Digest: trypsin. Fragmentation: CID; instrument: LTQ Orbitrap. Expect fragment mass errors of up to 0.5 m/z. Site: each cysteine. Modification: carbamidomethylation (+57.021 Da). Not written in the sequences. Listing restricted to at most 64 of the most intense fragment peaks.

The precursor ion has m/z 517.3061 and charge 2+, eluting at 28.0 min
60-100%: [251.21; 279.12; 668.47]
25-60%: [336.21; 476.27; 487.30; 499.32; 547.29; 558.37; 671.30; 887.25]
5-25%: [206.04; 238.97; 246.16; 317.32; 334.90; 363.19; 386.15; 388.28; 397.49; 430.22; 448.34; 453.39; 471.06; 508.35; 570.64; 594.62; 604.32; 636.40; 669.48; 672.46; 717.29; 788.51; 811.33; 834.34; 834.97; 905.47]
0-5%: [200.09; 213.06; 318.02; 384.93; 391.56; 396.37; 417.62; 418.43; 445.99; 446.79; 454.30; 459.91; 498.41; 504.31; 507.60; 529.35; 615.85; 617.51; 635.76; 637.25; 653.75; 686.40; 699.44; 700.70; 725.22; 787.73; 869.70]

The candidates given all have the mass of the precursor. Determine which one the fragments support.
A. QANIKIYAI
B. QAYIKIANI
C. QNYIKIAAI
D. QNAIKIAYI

B, namely QAYIKIANI. The counts of b and y ions that match are 7 for A, 16 for B, 3 for C and 5 for D.

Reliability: 99%
Peak assignments: 200.09 [b2+], 246.16 [y2+], 317.32 [y3+], 336.21 [y6++], 363.19 [b3+], 430.22 [y4+], 448.34 [a4+], 453.39 [y8++], 476.27 [b4+], 508.35 [parent-H2O++], 558.37 [y5+], 604.32 [b5+], 671.30 [y6+], 672.46 [y6+ iso1], 699.44 [b6-H2O+], 717.29 [b6+], 788.51 [b7+], 834.34 [y7+], 905.47 [y8+]